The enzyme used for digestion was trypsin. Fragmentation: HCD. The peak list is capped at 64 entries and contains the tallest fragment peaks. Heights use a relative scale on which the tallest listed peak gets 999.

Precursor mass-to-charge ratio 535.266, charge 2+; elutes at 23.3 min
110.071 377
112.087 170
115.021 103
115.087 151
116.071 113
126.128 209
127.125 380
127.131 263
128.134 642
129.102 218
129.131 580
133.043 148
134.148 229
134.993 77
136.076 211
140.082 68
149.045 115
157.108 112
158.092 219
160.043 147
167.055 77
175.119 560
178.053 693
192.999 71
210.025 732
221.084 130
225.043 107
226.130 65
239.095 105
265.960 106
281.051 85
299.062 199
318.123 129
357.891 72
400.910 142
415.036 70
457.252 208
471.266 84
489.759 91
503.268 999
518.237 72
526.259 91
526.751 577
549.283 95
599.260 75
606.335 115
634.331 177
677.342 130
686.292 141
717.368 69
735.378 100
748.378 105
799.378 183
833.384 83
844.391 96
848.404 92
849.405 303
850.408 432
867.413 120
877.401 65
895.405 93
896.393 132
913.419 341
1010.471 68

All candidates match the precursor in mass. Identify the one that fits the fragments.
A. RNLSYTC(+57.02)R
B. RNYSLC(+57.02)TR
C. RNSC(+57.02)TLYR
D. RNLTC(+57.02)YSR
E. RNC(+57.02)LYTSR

Select A (RNLSYTC(+57.02)R). b and y ions matched to peaks: 9 for A, 6 for B, 4 for C, 5 for D and 5 for E.

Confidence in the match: almost certain, 99%
Ion assignments: 175.119 y1; 599.260 y4; 686.292 y5; 799.378 y6; 913.419 y7; 471.266 b4; 634.331 b5; 735.378 b6; 895.405 b7; 157.108 y1-H2O; 158.092 y1-NH3; 318.123 y2-NH3; 896.393 y7-NH3; 717.368 b6-H2O; 877.401 b7-H2O; 606.335 a5; 867.413 a7; 526.259 parent-H2O^2+; 526.751 parent-NH3^2+; 112.087 imm. R-NH3; 133.043 imm. C(cam); 136.076 imm. Y